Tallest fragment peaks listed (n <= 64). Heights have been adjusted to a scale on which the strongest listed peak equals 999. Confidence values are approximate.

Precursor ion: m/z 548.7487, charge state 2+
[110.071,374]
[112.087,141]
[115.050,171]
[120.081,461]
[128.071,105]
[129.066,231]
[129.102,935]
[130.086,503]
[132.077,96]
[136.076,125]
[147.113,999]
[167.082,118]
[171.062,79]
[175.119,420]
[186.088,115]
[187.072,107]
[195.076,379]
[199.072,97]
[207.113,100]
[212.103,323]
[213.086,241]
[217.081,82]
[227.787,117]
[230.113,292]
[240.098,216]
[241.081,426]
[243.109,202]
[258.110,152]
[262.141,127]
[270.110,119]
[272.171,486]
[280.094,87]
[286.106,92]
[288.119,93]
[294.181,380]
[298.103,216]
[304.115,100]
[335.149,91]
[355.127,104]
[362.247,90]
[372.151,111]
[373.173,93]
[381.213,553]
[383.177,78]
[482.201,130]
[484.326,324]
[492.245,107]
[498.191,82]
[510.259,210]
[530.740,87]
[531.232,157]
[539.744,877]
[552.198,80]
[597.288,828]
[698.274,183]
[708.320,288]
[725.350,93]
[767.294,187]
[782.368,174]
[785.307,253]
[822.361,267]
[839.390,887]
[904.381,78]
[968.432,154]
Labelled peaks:
m/z 115.050: internal-GG
m/z 120.081: immonium F
m/z 129.102: y1-H2O
m/z 130.086: y1-NH3
m/z 147.113: y1
m/z 186.088: internal-GQ
m/z 187.072: internal-EG
m/z 199.072: internal-SE-H2O
m/z 217.081: internal-SE
m/z 230.113: a2
m/z 240.098: b2-H2O
m/z 241.081: b2-NH3
m/z 243.109: internal-GGQ
m/z 258.110: b2
m/z 286.106: internal-SES-H2O
m/z 294.181: y2
m/z 298.103: b3-NH3
m/z 304.115: internal-SES
m/z 355.127: b4-NH3
m/z 372.151: b4
m/z 381.213: y3
m/z 383.177: y7-NH3++
m/z 482.201: b5-H2O
m/z 492.245: y4-H2O
m/z 510.259: y4
m/z 539.744: p-H2O++
m/z 597.288: y5
m/z 698.274: b7-H2O
m/z 708.320: y6-NH3
m/z 725.350: y6
m/z 782.368: y7
m/z 785.307: b8-H2O
m/z 822.361: y8-NH3
m/z 839.390: y8
m/z 968.432: y9
Peptide matches: {"QEGGQSESFK": "99%"}
Mods: none | Elemental formula: C45H69N13O19 | Mass error: -0.4 ppm | Backbone bonds with an ion: 9 of 9 | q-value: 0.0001 | From protein: Probable ATP-dependent RNA helicase DDX46 (Ddx46, Q569Z5) | Protein's organism: Mus musculus | Order not fixed by the main ion series: none

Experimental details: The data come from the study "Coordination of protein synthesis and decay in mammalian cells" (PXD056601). The sample was sourced from Mus musculus. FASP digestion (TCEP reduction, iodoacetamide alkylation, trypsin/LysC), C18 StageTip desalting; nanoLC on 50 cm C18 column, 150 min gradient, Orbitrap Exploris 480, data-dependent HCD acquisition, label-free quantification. The protein sample was treated with trypsin for digestion. Instrument: Orbitrap Exploris 480; fragmentation: HCD.